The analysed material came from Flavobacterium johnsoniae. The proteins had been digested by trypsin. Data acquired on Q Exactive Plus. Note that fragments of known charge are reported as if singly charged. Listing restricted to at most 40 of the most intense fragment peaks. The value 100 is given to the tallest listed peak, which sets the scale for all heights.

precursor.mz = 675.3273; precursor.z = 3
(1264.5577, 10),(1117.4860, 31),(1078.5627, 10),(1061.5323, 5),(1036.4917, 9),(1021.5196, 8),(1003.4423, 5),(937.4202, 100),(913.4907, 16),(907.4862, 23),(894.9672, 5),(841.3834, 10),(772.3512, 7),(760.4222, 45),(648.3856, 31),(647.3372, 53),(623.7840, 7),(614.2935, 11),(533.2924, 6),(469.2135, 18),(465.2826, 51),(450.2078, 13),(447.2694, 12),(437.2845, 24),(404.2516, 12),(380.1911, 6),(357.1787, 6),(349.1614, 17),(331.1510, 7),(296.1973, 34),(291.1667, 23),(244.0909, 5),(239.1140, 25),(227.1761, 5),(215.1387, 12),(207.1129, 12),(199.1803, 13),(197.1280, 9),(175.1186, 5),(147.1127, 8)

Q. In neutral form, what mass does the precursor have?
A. It comes to 2022.960 Da, via (m/z − 1.00728) × 3.

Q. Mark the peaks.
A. 147.1127 -> y(1) +K, 291.1667 -> y(3) +SG, 404.2516 -> y(4) +L, 533.2924 -> y(5) +E, 647.3372 -> y(6) +N, 760.4222 -> y(7) +L, 907.4862 -> y(8) +F, 1021.5196 -> y(9) +N, 1078.5627 -> y(10) +G, 614.2935 -> b(6), 772.3512 -> b(8) +GT, 1003.4423 -> b(11) +SSG, 1117.4860 -> b(12) +N, 1264.5577 -> b(13) +F, 1061.5323 -> y(10)-NH3, 841.3834 -> b(9)-H2O, 623.7840 -> b(13)-H2O(2+), 357.1787 -> internal LNE

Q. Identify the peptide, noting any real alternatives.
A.
* GGDLRN[Deamidated]GTSSGNFLNELSGK | 95%